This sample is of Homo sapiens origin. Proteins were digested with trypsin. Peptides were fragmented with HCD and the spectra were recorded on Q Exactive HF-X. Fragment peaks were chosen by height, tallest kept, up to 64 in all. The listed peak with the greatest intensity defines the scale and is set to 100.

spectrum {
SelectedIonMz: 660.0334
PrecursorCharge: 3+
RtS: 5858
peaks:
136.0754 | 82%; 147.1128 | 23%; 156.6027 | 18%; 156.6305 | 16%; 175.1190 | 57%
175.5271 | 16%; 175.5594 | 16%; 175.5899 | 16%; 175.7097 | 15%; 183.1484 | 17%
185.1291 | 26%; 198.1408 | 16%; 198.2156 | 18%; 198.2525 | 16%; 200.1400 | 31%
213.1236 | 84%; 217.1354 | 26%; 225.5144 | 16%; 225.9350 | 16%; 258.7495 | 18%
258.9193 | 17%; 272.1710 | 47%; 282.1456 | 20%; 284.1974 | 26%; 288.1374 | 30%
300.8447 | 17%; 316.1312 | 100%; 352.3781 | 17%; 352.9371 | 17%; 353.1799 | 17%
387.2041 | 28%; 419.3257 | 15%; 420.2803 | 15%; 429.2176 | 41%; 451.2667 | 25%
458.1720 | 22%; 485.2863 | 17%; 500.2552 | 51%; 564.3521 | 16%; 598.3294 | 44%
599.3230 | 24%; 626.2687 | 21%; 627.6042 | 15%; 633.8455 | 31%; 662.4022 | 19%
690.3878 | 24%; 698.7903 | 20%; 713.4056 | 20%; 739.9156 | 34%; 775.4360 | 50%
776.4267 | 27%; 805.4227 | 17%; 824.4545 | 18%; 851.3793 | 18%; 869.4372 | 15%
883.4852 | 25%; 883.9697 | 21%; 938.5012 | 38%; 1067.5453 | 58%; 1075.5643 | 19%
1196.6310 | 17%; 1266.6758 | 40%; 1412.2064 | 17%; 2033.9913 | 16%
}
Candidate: (+42.01)-AVCIAVIAKENYPLYIR, probability 99%
Calculated monoisotopic mass: 1977.0758 Da
Precursor error: +1.3 ppm
Explained intensity: 57%
Order not shown by the fragments: A1-V2, Y12-P13, Y15-I16
Matched peaks:
136.0754	imm(Y)
175.1190	y1
185.1291	a2
200.1400	int. AK
213.1236	b2
284.1974	int. IAV
288.1374	a3
316.1312	b3
387.2041	int. VCIA
429.2176	b4
451.2667	y3
500.2552	b5
564.3521	y4
598.3294	y9^2
599.3230	b6
633.8455	y10^2
690.3878	y11^2
739.9156	y12^2
775.4360	y13^2
824.4545	y6
883.4852	y15^2
938.5012	y7
1067.5453	y8
1266.6758	y10